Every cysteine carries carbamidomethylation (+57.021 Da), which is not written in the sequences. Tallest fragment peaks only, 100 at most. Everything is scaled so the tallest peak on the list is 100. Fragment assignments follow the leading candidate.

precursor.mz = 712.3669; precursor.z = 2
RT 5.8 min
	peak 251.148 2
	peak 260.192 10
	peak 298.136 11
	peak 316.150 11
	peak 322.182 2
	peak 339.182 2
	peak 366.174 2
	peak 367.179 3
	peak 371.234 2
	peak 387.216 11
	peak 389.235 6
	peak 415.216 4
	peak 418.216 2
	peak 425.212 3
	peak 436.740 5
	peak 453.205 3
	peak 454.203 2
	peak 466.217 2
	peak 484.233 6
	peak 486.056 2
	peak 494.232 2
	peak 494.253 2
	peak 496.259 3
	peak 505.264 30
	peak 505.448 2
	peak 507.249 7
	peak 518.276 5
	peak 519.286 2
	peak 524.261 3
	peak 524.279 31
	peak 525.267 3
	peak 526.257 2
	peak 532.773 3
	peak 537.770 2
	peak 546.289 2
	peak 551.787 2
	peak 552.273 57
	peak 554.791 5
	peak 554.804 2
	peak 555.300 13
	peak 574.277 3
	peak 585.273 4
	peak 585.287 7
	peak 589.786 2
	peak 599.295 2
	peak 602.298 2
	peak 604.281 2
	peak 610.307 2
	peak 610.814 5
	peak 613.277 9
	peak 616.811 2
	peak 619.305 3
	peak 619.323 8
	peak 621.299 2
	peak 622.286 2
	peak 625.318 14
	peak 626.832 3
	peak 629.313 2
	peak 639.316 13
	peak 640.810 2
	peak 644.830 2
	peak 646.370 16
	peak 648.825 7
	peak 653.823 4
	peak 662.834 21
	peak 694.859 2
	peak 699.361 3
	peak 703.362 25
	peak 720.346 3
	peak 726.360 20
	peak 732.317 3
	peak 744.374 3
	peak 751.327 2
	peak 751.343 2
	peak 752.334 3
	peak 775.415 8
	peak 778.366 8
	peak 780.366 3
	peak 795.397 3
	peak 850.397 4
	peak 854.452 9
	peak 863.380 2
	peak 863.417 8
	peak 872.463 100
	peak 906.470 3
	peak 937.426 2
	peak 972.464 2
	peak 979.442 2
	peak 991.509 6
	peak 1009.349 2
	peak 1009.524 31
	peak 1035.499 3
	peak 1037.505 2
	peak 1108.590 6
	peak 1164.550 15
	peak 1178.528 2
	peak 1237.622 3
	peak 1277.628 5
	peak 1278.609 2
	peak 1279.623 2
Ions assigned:
ion	m/z
y2 +LK	260.19
y3 +E	389.24
y4 +E	518.28
y5 +K	646.37
y6 +E	775.42
y7 +P	872.46
y7++	436.74
y8 +H	1009.52
y8++	505.26
y9 +V	1108.59
y9++	554.80
y10 +E	1237.62
y10++	619.32
y11++ +S	662.83
b3 +VSE	316.15
b4 +V	415.22
b5 +H	552.27
b7 +PE	778.37
b8 +K	906.47
b9 +E	1035.50
b10 +E	1164.55
b11 +L	1277.63
b11++	639.32
y7-H2O	854.45
y8-H2O	991.51
y8-H2O++	496.26
y9-NH3++	546.29
y10-H2O++	610.31
y10-NH3++	610.81
y11-H2O++	653.82
b3-H2O	298.14
a5	524.28
prec-H2O++	703.36
internal EVH	366.17
internal SEVH	453.21
internal PEKE	484.23
internal PEKEE	613.28
internal PEKEEL	726.36
Interpretation: VSEVHPEKEELK
Confidence: 99%
Elemental formula: C62H102N16O22
Explained intensity: 72%
Cleavages seen: 11 of 11
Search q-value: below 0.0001
Order not shown by the fragments: none

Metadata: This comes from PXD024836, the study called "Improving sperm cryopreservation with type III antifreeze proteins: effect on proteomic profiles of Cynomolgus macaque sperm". The study asks how antifreeze protein III (AFP III) protects cynomolgus macaque sperm during cryopreservation. Sperm proteomes of three groups were compared: fresh sperm, sperm frozen-thawed without AFP III, and sperm frozen-thawed with 0.1 µg/ml AFP III. Sample details: organism: Macaca fascicularis; material: sperm. Protease used: trypsin. Instrument of acquisition: timsTOF Pro.